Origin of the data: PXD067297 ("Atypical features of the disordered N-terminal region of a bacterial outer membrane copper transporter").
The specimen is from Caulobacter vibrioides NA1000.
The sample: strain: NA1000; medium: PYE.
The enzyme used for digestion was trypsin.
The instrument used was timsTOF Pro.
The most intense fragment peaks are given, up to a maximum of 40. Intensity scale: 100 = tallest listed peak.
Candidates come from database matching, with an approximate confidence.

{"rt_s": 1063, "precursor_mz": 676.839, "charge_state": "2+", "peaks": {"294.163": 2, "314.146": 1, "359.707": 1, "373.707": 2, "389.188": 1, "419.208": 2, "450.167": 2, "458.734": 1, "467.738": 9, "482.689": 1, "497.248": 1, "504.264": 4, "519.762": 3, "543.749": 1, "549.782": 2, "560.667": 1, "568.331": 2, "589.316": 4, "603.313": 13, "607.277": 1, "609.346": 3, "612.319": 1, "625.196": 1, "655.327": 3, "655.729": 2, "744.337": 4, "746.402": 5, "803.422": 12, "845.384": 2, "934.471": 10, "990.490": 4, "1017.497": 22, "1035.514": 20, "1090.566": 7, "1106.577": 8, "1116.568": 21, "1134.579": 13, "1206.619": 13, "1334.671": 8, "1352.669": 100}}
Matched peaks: {"419.208": "y4", "607.277": "y6 +GM", "744.337": "y7 +H", "845.384": "y8 +T", "294.163": "b2 +RH", "609.346": "b5 +LTT", "746.402": "b6 +H", "373.707": "b6++", "803.422": "b7 +G", "934.471": "b8 +M", "467.738": "b8++", "1035.514": "b9 +T", "1134.579": "b10 +V", "603.313": "b11++ +A", "458.734": "b8-H2O++", "1017.497": "b9-H2O", "1116.568": "b10-H2O", "1352.669": "precursor", "389.188": "internal-GMTV"}
Potential peptides:
* RHLTTHGMTVAE - 99%
Mods: none
Calculated mass: 1351.6667 Da
Explained intensity: 77%
Bond coverage: 9 of 11
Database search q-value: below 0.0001
Source protein: ROS/MUCR transcriptional regulator MucR1 (mucR1, A0A0H3C569)
Taxon: Caulobacter vibrioides
Observed mass: 1351.663 Da
Order not fixed by the main ion series: R1-H2, L3-T4